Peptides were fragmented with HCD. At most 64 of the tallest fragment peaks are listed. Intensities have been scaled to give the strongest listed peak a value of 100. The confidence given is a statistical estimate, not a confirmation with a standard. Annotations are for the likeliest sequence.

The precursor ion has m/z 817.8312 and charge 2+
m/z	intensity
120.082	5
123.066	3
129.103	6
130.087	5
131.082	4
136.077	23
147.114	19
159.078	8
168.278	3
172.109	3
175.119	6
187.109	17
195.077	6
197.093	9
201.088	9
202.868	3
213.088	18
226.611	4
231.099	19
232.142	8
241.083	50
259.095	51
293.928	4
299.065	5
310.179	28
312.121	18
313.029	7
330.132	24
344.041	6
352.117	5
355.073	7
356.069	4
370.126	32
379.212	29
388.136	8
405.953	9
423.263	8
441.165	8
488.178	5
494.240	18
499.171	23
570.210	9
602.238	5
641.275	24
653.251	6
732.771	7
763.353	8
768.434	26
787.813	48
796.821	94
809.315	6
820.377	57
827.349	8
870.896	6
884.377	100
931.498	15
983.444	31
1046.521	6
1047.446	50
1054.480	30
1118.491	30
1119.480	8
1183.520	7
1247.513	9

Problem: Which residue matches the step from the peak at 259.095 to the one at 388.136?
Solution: With a residue mass of 129.043, glutamate (E) matches the gap of 129.041.

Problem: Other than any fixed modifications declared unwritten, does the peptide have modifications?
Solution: Yes. Reportable: oxidation on M9.

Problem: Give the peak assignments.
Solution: 120.08: immonium F, 136.08: immonium Y, 175.12: y1, 201.09: internal EA, 231.10: a2, 232.14: y2, 241.08: b2-H2O, 259.10: b2, 312.12: internal EEA-H2O, 330.13: internal EEA, 370.13: b3-H2O, 379.21: y3, 388.14: b3, 494.24: y4, 499.17: b4-H2O, 570.21: b5-H2O, 641.28: y5, 763.35: y6-CH4SO, 809.32: p-NH3^2, 820.38: y7-CH4SO, 827.35: y6, 884.38: y7, 983.44: y8-CH4SO, 1047.45: y8, 1054.48: y9-CH4SO, 1118.49: y9, 1183.52: y10-CH4SO, 1247.51: y10

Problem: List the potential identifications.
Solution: EEEEAYGWM[+15.9949]DFGR [very high]

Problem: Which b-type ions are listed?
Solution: b2 and b3.